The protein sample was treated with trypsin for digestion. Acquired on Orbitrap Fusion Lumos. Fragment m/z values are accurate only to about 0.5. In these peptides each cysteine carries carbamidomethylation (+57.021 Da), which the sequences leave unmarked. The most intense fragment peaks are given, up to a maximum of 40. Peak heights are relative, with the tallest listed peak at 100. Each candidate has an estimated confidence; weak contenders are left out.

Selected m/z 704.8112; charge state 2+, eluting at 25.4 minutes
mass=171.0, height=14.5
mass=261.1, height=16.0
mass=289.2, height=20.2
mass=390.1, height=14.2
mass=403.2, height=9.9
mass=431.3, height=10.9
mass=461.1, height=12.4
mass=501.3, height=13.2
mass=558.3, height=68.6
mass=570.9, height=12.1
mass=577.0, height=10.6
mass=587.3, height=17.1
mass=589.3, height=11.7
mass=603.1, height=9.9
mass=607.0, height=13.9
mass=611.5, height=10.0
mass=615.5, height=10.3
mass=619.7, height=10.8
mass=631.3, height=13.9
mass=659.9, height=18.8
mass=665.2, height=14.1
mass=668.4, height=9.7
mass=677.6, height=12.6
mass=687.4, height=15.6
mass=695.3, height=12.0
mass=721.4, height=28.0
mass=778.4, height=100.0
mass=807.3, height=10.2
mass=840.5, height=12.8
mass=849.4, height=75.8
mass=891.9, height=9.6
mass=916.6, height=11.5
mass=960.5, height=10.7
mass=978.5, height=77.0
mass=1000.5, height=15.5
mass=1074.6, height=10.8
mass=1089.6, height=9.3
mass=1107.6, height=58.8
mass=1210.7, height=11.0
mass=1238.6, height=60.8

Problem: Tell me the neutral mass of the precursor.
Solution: 1407.608 Da, i.e. (m/z − 1.00728) × 2.

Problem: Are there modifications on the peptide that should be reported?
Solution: No reportable modification.

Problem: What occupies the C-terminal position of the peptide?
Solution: Arginine (R)

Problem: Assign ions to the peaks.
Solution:
  289.2 y(2) +NR
  501.3 y(4) +PD
  558.3 y(5) +G
  721.4 y(6) +Y
  778.4 y(7) +G
  849.4 y(8) +A
  978.5 y(9) +E
  1107.6 y(10) +E
  1238.6 y(11) +M
  619.7 y(11)(2+)
  171.0 b(2) +AV
  431.3 b(4) +ME
  631.3 b(6) +EA
  960.5 y(9)-18
  1089.6 y(10)-18
  403.2 a(4)

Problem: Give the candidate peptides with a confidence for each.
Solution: AVMEEAGYGPDNR, probability 0.99

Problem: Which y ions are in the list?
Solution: y2, y4, y5, y6, y7, y8, y9, y10 and y11.

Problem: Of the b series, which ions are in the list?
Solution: b2, b4 and b6.

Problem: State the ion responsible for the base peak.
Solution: The annotation at m/z 778.4 is y(7), which stands for the last 7 residues (GYGPDNR), charge 1+.